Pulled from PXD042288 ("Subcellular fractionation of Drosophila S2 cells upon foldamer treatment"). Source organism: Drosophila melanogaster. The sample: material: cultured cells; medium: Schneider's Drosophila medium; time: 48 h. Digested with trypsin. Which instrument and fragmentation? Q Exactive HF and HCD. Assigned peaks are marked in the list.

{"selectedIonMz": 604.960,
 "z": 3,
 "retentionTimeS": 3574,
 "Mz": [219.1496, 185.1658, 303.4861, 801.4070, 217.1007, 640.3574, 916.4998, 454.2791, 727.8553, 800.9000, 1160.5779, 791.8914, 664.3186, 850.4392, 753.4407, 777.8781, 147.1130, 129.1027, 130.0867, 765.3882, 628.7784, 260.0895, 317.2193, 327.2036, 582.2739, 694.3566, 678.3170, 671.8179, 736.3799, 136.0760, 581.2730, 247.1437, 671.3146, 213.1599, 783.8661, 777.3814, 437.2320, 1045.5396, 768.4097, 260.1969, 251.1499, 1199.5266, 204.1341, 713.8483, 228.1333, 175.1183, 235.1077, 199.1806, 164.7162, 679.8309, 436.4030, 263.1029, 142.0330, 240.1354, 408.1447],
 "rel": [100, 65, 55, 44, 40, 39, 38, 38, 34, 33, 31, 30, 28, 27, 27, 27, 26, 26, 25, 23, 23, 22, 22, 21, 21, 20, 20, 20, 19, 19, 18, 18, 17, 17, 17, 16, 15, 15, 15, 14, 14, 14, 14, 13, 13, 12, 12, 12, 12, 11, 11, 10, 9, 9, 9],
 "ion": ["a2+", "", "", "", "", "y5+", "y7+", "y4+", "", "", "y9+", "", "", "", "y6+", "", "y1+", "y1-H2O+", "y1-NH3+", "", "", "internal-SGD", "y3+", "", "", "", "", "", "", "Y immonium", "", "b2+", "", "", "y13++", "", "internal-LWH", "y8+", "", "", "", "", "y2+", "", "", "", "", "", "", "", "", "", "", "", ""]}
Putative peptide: FVSGDFDEYLWHLGK
P(correct): 99%
Modified residues: none; Monoisotopic mass: 1811.8519 Da; Intensity explained: 38%; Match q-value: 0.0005